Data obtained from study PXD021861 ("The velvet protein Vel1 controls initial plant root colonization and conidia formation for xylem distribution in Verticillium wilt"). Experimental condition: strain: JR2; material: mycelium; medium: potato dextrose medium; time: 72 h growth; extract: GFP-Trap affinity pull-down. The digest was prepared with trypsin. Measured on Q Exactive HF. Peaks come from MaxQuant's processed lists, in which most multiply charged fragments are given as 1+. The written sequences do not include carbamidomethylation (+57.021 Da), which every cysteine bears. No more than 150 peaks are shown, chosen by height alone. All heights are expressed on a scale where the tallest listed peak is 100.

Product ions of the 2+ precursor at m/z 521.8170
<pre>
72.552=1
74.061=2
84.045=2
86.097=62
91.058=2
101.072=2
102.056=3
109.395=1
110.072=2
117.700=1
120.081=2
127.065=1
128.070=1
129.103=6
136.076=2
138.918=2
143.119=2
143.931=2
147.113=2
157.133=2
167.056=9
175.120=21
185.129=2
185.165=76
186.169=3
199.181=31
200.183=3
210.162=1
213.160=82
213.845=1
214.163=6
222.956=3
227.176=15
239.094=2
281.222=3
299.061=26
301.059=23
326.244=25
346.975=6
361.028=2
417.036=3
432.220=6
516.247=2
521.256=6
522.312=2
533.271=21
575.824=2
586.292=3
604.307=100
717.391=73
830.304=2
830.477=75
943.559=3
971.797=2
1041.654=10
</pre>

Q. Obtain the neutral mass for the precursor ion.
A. M = (m/z − 1.00728) × 2 = 1041.619 Da.

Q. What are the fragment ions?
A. 175.120 y1, 432.220 y3, 533.271 y4, 604.307 y5, 717.391 y6, 830.477 y7, 943.559 y8, 213.160 b2, 326.244 b3, 516.247 y4-NH3, 586.292 y5-H2O, 185.165 a2, 157.133 internal IA-CO, 185.129 internal IA, 199.181 internal LL-CO, 227.176 internal LL, 74.061 imm. T, 84.045 imm. E-H2O, 86.097 imm. L/I, 101.072 imm. Q, 102.056 imm. E, 186.169 a2 13C, 200.183 internal LL-CO 13C, 214.163 b2 13C

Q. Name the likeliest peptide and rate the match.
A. VLLIATQER
Assignment confidence: secure, 99%

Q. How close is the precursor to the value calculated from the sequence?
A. The theoretical m/z is 521.8164, which gives an error of +1.2 ppm.

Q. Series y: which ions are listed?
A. y1, y3, y4, y5, y6, y7 and y8.

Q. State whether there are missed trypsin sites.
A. No, none.